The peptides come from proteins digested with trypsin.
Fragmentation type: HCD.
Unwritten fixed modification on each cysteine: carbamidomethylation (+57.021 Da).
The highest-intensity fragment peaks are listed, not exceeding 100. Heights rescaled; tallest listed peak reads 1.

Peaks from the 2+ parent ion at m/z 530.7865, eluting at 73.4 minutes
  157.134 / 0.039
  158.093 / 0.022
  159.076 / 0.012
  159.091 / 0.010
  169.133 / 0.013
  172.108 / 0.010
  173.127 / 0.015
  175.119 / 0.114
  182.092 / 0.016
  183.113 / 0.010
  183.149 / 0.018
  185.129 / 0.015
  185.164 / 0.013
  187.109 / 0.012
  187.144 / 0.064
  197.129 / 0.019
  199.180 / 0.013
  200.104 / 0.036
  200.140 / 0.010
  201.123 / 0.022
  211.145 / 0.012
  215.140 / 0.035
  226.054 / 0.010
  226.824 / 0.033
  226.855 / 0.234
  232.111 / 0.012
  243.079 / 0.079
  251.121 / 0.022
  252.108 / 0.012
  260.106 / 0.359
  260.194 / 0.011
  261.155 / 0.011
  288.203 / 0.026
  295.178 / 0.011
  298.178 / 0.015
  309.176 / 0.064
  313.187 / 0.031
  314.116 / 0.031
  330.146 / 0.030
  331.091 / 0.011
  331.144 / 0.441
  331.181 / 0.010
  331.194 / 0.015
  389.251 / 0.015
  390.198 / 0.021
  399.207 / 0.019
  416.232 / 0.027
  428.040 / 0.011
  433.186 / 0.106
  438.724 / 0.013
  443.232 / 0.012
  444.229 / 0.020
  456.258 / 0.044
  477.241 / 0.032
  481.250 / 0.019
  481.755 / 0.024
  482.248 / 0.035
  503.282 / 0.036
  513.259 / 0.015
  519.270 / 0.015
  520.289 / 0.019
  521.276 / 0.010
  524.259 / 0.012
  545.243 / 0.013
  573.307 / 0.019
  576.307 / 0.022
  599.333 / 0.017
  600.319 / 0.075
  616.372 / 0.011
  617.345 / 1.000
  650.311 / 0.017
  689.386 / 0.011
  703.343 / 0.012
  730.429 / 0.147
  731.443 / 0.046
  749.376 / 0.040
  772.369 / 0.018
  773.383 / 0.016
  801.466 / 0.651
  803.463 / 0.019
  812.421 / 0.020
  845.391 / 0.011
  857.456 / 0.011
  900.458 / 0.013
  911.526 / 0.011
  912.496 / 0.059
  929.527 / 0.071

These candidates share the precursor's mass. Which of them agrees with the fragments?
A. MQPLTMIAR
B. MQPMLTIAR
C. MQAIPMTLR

C, peptide MQAIPMTLR. Matched b and y fragment ions: 4 for A, 4 for B and 12 for C.

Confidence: very high
Ion assignments: 157.13 int. AI-CO, 158.09 y1-NH3, 172.11 int. QA-CO, 175.12 y1, 183.15 int. IP-CO, 185.13 int. AI, 187.14 int. TL-CO, 197.13 int. TL-H2O, 200.10 int. QA, 211.15 int. IP, 215.14 int. TL, 232.11 a2, 243.08 b2-NH3, 260.11 b2, 288.20 y2, 309.18 y5 2+, 313.19 int. QAI, 314.12 b3-NH3, 330.15 int. PMT, 331.14 b3, 389.25 y3, 416.23 a4, 443.23 int. IPMT, 444.23 b4, 456.26 y8-H2O 2+, 520.29 y4, 524.26 b5-NH3, 599.33 y5-H2O, 600.32 y5-NH3, 617.35 y5, 730.43 y6, 801.47 y7, 912.50 y8-NH3, 929.53 y8